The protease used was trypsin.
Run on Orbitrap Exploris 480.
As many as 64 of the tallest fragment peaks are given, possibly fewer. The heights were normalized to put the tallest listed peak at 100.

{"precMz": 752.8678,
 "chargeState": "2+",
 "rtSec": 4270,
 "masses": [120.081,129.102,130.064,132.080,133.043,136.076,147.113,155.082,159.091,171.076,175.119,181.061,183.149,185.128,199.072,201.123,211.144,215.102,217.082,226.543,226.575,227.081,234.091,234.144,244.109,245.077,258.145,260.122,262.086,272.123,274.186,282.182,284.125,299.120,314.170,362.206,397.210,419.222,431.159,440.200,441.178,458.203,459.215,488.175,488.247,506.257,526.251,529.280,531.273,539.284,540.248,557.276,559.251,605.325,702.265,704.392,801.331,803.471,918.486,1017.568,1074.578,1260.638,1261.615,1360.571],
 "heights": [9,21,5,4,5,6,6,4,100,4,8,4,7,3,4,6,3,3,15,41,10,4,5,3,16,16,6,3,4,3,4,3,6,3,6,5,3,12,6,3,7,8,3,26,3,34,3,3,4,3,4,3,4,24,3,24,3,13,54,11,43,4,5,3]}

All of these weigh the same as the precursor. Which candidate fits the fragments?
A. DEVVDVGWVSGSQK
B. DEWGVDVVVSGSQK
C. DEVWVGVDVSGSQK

Result: B, DEWGVDVVVSGSQK. A count of matched b and y ions gives 7 for A, 16 for B and 7 for C.

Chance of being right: 0.99
Labelled peaks: 159.091 imm. W, 918.486 y9, 1074.578 y11, 506.257 y5, 488.175 b4, 605.325 y6, 704.392 y7, 129.102 y1-18, 245.077 b2, 244.109 internal-WG, 217.082 a2, 803.471 y8, 419.222 y4, 1017.568 y10, 458.203 internal-WGVD, 147.113 y1, 258.145 y2-17, 314.170 internal-VDV, 431.159 b3, 362.206 y3, 1260.638 y12, 801.331 b7, 272.123 internal-GVD, 702.265 b6, 215.102 internal-VD, 488.247 y5-18, 529.280 y11-17^2+